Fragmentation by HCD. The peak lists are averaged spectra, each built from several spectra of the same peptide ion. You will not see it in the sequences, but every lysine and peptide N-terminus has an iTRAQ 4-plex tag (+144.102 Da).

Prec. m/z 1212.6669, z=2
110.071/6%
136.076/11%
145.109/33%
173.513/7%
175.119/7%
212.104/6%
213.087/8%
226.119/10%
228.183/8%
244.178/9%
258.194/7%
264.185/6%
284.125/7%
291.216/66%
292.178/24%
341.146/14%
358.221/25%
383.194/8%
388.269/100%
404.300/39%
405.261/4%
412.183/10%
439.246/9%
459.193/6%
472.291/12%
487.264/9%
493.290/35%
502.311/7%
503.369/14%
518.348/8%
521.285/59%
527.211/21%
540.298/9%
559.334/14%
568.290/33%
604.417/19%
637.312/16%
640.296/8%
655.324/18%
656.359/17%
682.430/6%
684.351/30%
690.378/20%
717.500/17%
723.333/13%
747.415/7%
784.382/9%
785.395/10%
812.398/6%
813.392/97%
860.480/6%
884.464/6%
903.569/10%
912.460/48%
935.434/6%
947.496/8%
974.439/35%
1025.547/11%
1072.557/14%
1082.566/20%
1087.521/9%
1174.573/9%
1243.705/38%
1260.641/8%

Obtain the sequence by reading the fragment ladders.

Precursor record: m/z 1212.6669 | charge 2+ | neutral mass 2423.319 Da.

The y series is read from the C-terminus and starts from water plus a proton (19.018):
y1 291.216: +272.198 = K(+144.10)
y2 404.300: +113.084 = L/I
y3 503.369: +99.069 = V
y4 604.417: +101.048 = T
y5 717.500: +113.083 = L/I
y? 903.569: +186.069 = a gap that could be W, or A + D, or E + G
y? 1243.705: +340.136 = residues left unassigned
Remaining mass between the last y ion and MH+: 1180.62 = residues left unassigned

b ions in order from the N-terminus, measured from a proton (1.007):
b1 244.178: +243.171 = V with the terminal +144.10
b2 358.221: +114.043 = N
b3 521.285: +163.064 = Y
b4 684.351: +163.066 = Y
b5 813.392: +129.041 = E
b6 912.460: +99.068 = V
b7 1025.547: +113.087 = L/I
b8 1082.566: +57.019 = G

Given the precursor mass, the b ion at 1082.566 and the y ion at 1243.705 break bonds that are 99.06 apart: V

Reading, N- to C-terminus: VNYYEVLGV[340.136][186.069]LTVLK (unresolved stretches are given as masses). L = Leu or Ile.

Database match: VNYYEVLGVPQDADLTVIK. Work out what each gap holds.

340.136: PQD, 340.138 by calculation
186.069: AD, 186.064 by calculation
Calculated mass 2423.319 Da; observed 2423.319 Da.

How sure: almost certain, 99%
Peak labels:
813.392	b5
291.216	y1
521.285	b3
912.460	b6
404.300	y2
1243.705	y10
493.290	a3
145.109	whole tag
684.351	b4
358.221	b2
527.211	PQDAD internal
1082.566	b8
604.417	y4
656.359	a4
717.500	y5
503.369	y3
341.146	PQD internal
1025.547	b7
136.076	Imm-Y
903.569	y7
785.395	a5
412.183	PQDA internal
226.119	PQ internal
244.178	b1
640.296	PQDADL internal
884.464	a6